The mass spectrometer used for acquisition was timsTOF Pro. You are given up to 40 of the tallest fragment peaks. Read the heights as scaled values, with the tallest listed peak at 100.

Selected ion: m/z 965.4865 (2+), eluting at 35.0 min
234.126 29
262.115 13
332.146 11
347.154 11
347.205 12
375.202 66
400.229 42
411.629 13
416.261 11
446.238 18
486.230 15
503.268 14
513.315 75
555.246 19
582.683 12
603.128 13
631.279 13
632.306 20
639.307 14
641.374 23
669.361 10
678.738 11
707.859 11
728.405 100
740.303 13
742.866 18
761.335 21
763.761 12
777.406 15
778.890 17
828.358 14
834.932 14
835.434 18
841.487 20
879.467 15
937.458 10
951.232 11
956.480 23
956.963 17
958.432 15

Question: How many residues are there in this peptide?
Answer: Residue count: 17.

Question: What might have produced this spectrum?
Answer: NFLAGEEDNVISQIQRP (very high, 99%)

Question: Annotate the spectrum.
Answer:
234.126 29 a2
262.115 13 b2
332.146 11 unassigned
347.154 11 unassigned
347.205 12 a3
375.202 66 b3
400.229 42 y3
411.629 13 unassigned
416.261 11 unassigned
446.238 18 b4
486.230 15 b5-NH3
503.268 14 b5
513.315 75 y4
555.246 19 unassigned
582.683 12 unassigned
603.128 13 unassigned
631.279 13 unassigned
632.306 20 b6
639.307 14 unassigned
641.374 23 y5
669.361 10 unassigned
678.738 11 unassigned
707.859 11 unassigned
728.405 100 y6
740.303 13 unassigned
742.866 18 y13²⁺
761.335 21 b7
763.761 12 unassigned
777.406 15 unassigned
778.890 17 unassigned
828.358 14 unassigned
834.932 14 y15²⁺
835.434 18 y15²⁺ iso1
841.487 20 y7
879.467 15 unassigned
937.458 10 unassigned
951.232 11 unassigned
956.480 23 precursor-H2O²⁺
956.963 17 precursor-NH3²⁺
958.432 15 unassigned

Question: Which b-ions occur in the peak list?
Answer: b2, b3, b4, b5, b6 and b7.

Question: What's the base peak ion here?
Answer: Peak at m/z 728.405, assigned y6: the last 6 residues (SQIQRP), charge 1+.

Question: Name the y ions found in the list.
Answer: y3, y4, y5, y6, y7, y13 and y15.